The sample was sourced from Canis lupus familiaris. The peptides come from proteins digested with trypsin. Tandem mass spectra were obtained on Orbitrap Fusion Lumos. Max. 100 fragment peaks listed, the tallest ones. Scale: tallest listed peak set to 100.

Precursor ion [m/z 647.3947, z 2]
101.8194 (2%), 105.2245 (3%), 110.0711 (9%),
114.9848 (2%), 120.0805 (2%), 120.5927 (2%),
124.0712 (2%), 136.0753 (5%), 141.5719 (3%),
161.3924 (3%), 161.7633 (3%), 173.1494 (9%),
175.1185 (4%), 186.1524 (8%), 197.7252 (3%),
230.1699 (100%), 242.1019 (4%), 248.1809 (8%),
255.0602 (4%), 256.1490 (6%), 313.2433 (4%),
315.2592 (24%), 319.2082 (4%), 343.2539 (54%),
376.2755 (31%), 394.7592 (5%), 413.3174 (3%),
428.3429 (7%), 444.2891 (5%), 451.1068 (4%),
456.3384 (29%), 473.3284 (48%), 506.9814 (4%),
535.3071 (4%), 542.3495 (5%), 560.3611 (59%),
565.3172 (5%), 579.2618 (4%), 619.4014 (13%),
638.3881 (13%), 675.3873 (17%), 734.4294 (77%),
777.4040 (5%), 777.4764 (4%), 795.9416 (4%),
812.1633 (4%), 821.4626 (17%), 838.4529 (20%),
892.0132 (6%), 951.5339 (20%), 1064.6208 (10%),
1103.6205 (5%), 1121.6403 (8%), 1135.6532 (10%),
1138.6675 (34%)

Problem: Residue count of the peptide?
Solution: It contains 7 residues.

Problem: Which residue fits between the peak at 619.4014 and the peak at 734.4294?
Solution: The gap amounts to 115.0280; the matching residue is aspartate (D) at residue mass 115.0269.

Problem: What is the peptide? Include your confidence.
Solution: (+229.16)-LLYDSPK(+229.16)
P(correct): 99%

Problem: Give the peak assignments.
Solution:
mz,ion
376.2755,y1
473.3284,y2
560.3611,y3
675.3873,y4
838.4529,y5
951.5339,y6
343.2539,b1
456.3384,b2
619.4014,b3
734.4294,b4
821.4626,b5
542.3495,y3-H2O
315.2592,a1
428.3429,a2
638.3881,precursor-H2O(2+)
136.0753,imm. Y
230.1699,tag ion

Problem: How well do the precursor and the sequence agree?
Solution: The m/z calculates to 647.3946, so the error is +0.2 ppm.

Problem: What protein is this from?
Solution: non-specific serine/threonine protein kinase (MAPKAPK3, A0A8I3P736), residues 114 to 120; the same sequence is also encoded elsewhere (other genes: 1).

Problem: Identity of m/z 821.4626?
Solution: The signal at m/z 821.4626 corresponds to b5, namely the first 5 residues (LLYDS), charge 1+.

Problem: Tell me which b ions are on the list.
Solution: b1, b2, b3, b4 and b5.